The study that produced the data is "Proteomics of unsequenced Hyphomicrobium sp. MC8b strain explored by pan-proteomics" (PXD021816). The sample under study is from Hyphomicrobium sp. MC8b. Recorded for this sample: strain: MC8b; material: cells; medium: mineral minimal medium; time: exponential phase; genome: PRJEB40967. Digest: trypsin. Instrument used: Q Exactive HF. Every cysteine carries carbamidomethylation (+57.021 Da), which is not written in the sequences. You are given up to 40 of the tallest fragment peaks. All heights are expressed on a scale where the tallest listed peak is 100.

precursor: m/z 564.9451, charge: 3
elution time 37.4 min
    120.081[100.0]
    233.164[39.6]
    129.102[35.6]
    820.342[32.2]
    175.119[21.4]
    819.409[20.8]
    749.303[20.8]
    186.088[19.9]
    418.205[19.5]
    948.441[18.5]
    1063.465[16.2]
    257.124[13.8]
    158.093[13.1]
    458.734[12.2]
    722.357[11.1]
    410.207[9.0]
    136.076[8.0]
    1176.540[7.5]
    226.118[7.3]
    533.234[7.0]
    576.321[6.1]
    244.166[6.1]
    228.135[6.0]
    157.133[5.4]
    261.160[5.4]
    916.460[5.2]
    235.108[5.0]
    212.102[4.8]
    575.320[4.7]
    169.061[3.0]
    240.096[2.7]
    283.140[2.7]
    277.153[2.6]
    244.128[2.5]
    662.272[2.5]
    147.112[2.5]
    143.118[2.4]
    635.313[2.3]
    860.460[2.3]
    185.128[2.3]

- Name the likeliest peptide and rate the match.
  * FLNAALDKASEDNER (99%)

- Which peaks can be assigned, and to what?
  175.119 y(1), 418.205 y(3), 533.234 y(4), 662.272 y(5), 749.303 y(6), 820.342 y(7), 948.441 y(8), 1063.465 y(9), 1176.540 y(10), 261.160 b(2), 158.093 y(1)-NH3, 233.164 a(2), 157.133 int(AL-CO), 185.128 int(AL), 186.088 int(NA), 228.135 int(LN), 244.128 int(DK), 257.124 int(NAA), 120.081 immonium F